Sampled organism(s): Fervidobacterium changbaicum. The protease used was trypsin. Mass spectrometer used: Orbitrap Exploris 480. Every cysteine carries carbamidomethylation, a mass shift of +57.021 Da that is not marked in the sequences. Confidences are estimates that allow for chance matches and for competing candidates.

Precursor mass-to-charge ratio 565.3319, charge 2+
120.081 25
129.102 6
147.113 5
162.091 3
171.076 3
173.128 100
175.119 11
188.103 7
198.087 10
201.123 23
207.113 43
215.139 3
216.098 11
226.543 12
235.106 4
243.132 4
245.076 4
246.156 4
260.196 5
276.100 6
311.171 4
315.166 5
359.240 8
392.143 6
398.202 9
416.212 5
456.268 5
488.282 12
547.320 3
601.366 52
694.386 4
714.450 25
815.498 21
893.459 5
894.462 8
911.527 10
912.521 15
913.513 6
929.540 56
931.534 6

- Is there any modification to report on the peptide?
  None.

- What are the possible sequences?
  {"SINTILELAR": 0.99}

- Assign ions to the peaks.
  * 173.128 = a2
* 175.119 = y1
* 188.103 = int(NT-CO)
* 198.087 = int(NT-H2O)
* 201.123 = b2
* 215.139 = int(TI)
* 216.098 = int(NT)
* 243.132 = int(LE)
* 246.156 = y2
* 315.166 = b3
* 359.240 = y3
* 398.202 = b4-H2O
* 416.212 = b4
* 456.268 = y8-H2O(2+)
* 488.282 = y4
* 601.366 = y5
* 714.450 = y6
* 815.498 = y7
* 911.527 = y8-H2O
* 912.521 = y8-NH3
* 929.540 = y8

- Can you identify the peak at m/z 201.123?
  The peak at m/z 201.123 is the ion b2, which here means the first 2 residues (SI), charge 1+.